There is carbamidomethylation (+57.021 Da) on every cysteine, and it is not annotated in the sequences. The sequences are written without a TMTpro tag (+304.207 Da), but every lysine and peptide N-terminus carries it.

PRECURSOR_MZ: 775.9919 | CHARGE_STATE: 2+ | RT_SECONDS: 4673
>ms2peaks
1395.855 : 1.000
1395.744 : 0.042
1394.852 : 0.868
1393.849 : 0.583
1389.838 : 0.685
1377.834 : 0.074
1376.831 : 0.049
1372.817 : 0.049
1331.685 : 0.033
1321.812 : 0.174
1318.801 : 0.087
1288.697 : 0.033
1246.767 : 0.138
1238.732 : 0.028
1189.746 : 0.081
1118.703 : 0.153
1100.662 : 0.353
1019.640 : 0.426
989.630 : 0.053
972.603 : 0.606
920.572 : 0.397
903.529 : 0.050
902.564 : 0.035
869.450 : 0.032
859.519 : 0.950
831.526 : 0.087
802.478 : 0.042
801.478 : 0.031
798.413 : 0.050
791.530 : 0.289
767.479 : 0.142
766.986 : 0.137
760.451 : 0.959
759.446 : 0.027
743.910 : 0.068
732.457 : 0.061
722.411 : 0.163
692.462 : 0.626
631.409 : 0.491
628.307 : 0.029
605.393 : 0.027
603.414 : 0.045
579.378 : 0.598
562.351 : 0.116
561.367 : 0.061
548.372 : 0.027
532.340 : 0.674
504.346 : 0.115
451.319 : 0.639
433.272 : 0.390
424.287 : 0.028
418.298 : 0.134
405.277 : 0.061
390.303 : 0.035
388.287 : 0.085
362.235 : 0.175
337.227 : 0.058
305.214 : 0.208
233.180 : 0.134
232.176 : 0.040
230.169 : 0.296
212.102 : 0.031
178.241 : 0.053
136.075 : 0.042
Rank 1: GAVVEVIQK
ID confidence: firm
Alternatives: none
Matched intensity: 62%
Backbone bonds with an ion: 8 of 8
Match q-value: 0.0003
Protein's organism: Homo sapiens
Order not shown by the fragments: none
Interpreted peaks: cleaved tag (305.214); b1 (362.235); a2 (405.277); b2 (433.272); y1 (451.319); a3 (504.346); b3 (532.340); y2-H2O (561.367); y2-NH3 (562.351); y2 (579.378); a4 (603.414); b4 (631.409); y3 (692.462); a5 (732.457); b5 (760.451); parent-H2O(2+) (766.986); parent-NH3(2+) (767.479); y4 (791.530); a6 (831.526); b6 (859.519); y5-H2O (902.564); y5 (920.572); b7 (972.603); y6 (1019.640); b8 (1100.662); y7 (1118.703); y8 (1189.746)

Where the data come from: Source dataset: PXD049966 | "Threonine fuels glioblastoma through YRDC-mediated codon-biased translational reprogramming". The analysed material came from Homo sapiens. Sample conditions: strain: GSC456; material: glioblastoma stem cells; health: glioblastoma; fraction: 04. Peptides were generated by digestion with trypsin. Which instrument and fragmentation? Orbitrap Fusion Lumos and HCD.